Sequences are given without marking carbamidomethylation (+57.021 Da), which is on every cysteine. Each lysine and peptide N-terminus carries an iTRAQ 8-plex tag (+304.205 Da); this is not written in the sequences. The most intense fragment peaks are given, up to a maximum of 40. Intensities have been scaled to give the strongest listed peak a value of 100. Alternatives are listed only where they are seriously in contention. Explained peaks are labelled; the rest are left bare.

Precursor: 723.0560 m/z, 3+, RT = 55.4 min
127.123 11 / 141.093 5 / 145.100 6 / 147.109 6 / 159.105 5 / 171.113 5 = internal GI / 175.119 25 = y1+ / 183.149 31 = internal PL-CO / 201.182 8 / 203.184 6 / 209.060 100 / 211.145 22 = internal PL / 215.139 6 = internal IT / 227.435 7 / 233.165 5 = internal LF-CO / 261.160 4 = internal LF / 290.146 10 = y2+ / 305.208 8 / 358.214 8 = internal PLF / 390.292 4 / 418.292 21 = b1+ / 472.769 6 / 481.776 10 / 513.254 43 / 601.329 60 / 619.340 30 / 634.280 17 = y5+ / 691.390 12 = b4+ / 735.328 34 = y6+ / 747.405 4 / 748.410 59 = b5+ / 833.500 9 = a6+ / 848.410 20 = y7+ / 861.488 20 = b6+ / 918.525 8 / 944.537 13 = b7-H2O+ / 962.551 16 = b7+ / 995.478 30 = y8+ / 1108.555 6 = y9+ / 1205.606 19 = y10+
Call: LSDAGITPLFLTSQEDR, 99%
Chemical formula: C88[13C]7H155N24[15N]O32 | Precursor error: -0.6 ppm | Protein match: Collagen alpha-3(VI) chain (COL6A3, A0A452F573) | Residues: 2480-2496

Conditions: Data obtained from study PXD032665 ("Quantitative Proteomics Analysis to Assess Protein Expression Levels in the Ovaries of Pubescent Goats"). In terms of species, the sample is from Capra hircus. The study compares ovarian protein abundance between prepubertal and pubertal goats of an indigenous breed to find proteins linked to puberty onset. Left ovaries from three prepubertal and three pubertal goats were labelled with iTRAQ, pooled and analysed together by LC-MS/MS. The sample: strain: Anhui white goat; material: ovary; itraq mix: prepubertal and pubertal ovaries. Proteolysis: trypsin. Instrument used: Q Exactive HF.